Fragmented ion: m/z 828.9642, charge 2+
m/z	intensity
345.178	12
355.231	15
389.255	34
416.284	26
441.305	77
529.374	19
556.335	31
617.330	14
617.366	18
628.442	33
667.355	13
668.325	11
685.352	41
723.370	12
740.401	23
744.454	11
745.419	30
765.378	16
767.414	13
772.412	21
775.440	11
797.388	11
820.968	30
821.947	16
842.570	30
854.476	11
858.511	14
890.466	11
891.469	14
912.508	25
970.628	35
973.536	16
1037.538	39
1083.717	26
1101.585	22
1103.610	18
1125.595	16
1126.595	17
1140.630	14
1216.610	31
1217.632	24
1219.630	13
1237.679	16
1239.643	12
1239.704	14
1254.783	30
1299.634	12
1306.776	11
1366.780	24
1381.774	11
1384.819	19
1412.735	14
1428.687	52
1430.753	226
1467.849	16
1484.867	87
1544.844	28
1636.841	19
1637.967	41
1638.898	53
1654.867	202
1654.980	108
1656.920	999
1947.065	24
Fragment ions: 389.255 y3, 441.305 b3, 556.335 b4, 617.366 y5, 667.355 b5-NH3, 745.419 y6, 772.412 y12 2+, 858.511 y7, 912.508 b7, 973.536 y8, 1101.585 y9, 1216.610 y10, 1381.774 b11, 1412.735 y11-H2O, 1430.753 y11, 1656.920 prec
Potential peptides:
1) ILK[+86.0368]DQDLQDILTR	0.90
PTMs: hydroxyisobutyrylation on K3
Elemental formula: C72H125N19O25
Theoretical neutral mass: 1655.9094 Da
Bond coverage: 10 of 12
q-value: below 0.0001
Precursor neutral mass: 1655.914 Da
Order taken from the database: D9-I10, T12-R13

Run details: Sample organism: Mus musculus. The sample: material: kidney. Proteolytic enzyme: trypsin. Data acquired on timsTOF Pro. Note that fragments of known charge are reported as if singly charged.